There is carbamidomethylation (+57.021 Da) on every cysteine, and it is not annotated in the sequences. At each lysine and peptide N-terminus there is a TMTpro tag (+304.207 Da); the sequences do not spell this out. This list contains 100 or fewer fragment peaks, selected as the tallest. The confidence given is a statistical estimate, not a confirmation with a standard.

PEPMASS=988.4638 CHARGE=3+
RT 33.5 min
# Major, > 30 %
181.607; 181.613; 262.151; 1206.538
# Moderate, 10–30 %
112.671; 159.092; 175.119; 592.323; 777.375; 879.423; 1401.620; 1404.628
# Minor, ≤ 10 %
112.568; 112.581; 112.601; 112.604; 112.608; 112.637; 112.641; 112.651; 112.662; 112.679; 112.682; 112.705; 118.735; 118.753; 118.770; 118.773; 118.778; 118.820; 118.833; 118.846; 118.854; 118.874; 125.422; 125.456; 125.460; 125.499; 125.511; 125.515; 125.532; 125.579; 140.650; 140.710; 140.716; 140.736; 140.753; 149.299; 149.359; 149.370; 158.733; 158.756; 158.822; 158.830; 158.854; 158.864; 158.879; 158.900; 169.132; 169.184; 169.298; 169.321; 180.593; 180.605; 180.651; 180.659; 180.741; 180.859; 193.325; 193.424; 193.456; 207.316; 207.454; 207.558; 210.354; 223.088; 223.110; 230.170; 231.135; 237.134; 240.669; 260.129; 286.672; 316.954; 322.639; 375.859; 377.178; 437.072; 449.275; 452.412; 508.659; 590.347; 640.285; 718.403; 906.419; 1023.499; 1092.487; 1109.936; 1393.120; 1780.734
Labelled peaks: 175.119 [y1], 262.151 [y2], 377.178 [y3], 777.375 [y7], 906.419 [y8], 1092.487 [y9], 1206.538 [y10], 1780.734 [y15], 590.347 [b3], 718.403 [b4], 592.323 [b8(2+)], 879.423 [b13(2+)], 159.092 [W immonium]
What it could be:
1) PSTQPRPDSWGEDNWEGLETDSR - 0.90
Modifications: only the fixed ones
Molecular formula: C120[13C]7H188N34[15N]2O46
Precursor error: +1.4 ppm
Backbone bonds with an ion: 10 of 22
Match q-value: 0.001
From protein: N-terminal kinase-like protein (SCYL1, Q96KG9)
Residues: 746-768
Organism: Homo sapiens

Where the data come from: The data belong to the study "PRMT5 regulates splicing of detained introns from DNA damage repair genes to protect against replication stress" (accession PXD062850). The sample was taken from Homo sapiens. The sample: material: Merkel cell carcinoma cells. The protease used was trypsin. Spectra were recorded on Orbitrap Eclipse using HCD fragmentation.